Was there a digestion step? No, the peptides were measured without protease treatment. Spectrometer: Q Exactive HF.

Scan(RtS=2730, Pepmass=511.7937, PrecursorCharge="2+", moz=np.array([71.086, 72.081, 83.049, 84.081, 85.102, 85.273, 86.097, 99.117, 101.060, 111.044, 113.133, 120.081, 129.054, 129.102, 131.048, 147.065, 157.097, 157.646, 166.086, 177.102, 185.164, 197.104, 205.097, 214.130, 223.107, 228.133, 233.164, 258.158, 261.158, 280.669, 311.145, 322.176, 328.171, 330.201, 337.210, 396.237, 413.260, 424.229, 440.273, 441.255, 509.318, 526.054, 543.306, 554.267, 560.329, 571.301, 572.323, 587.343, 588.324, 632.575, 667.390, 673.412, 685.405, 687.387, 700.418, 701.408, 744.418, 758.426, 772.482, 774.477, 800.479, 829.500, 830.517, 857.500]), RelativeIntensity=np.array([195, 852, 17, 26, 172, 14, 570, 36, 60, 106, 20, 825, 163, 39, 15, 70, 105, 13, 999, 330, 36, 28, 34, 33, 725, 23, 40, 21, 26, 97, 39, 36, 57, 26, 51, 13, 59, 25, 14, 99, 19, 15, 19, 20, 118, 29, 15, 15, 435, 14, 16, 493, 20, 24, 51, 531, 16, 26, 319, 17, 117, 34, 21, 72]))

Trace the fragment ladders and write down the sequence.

Charge 2+ and m/z 511.7937 put the neutral mass of the precursor at 1021.573 Da.

y series, read from the C-terminus, starting from water plus a proton (19.018):
y1 166.086: +147.068 = F
y2 223.107: +57.021 = G
y3 322.176: +99.069 = V
From the last y ion to the whole peptide (MH+): 700.40 = an unresolved gap

Take a proton (1.007) as the start and read the b series from the N-terminus:
b2 214.130: +213.123 = possibly G + R, or N + V
b3 328.171: +114.041 = N
b4 441.255: +113.084 = L/I
b5 588.324: +147.069 = F
b6 701.408: +113.084 = L/I
b7 800.479: +99.071 = V
b8 857.500: +57.021 = G
Between the last b ion and the whole peptide (MH+ - H2O): 147.07 = F

Sequence with mass gaps: <gap 213.123>NLFLVGF. L stands for leucine or isoleucine, which have the same mass.

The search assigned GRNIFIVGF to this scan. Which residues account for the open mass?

- GR: calculated 213.123, observed 213.123
Its calculated mass is 1021.571 Da, and the precursor gives 1021.573.

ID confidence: almost certain
Ions assigned:
imm. V: 72.081
imm. L/I: 86.097
imm. F: 120.081
internal VG-CO: 129.102
internal VG: 157.097
y1: 166.086
b2-NH3: 197.104
y2-H2O: 205.097
b2: 214.130
y2: 223.107
internal NI: 228.133
internal IF-CO: 233.164
internal IF: 261.158
b3-NH3: 311.145
y3: 322.176
b3: 328.171
a4: 413.260
b4-NH3: 424.229
b4: 441.255
a5: 560.329
b5-NH3: 571.301
b5: 588.324
a6: 673.412
b6: 701.408
a7: 772.482
b7: 800.479
a8: 829.500
b8: 857.500